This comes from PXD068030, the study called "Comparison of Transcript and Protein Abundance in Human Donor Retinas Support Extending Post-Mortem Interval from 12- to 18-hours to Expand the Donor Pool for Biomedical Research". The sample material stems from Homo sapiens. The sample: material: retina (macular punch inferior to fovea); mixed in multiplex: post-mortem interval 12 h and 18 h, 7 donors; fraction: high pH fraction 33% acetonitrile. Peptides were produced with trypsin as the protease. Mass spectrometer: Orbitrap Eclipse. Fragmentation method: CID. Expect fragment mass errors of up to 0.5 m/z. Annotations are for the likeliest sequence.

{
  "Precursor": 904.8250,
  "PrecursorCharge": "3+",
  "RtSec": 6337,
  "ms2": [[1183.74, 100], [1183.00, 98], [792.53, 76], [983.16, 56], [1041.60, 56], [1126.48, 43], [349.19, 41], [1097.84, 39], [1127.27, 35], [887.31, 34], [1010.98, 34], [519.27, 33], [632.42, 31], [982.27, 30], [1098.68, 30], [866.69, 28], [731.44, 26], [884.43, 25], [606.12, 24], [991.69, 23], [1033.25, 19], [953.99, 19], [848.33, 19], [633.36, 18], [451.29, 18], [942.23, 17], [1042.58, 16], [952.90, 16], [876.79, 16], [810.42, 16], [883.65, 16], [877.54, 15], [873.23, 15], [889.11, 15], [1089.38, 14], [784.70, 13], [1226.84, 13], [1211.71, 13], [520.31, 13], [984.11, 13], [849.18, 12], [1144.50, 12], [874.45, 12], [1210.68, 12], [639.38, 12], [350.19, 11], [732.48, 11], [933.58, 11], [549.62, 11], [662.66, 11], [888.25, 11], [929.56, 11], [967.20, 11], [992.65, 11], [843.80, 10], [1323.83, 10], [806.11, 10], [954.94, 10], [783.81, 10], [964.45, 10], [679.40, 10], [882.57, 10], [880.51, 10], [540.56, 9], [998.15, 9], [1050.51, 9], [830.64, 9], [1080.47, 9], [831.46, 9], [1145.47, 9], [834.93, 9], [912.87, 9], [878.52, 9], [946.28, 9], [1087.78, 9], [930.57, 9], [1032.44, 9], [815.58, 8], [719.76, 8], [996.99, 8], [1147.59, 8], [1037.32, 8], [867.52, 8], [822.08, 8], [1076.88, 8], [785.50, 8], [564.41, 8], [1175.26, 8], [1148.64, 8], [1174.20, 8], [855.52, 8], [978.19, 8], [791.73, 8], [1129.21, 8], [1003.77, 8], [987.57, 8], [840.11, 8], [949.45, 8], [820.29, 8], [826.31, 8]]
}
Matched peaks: 1183.00 is b20++, 792.53 is b5-H2O, 1126.48 is b19++, 349.19 is y3, 1097.84 is b18++, 519.27 is y5, 632.42 is y6, 731.44 is y7, 991.69 is b16++, 942.23 is b15++, 810.42 is b5, 520.31 is y5 iso1, 1210.68 is b9, 350.19 is y3 iso1, 732.48 is y7 iso1, 1323.83 is b10, 830.64 is y8
Candidates: {"[TMTpro]-MFAGVSSIILNEDNSVVLGISSR": "90%"}
PTMs: a TMTpro tag on the N-terminus; Molecular formula: C112[13C]7H199N29[15N]2O38S; Explained intensity: 29%; Backbone bonds with an ion: 9 of 22; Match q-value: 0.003; Protein: Cytoplasmic dynein 1 heavy chain 1 (DYNC1H1, Q14204); Protein positions: 1657-1679; Protein's organism: Homo sapiens; Observed mass: 2711.453 Da; Order not shown by the fragments: M1-V5, S6-I9, N11-S15, S21-R23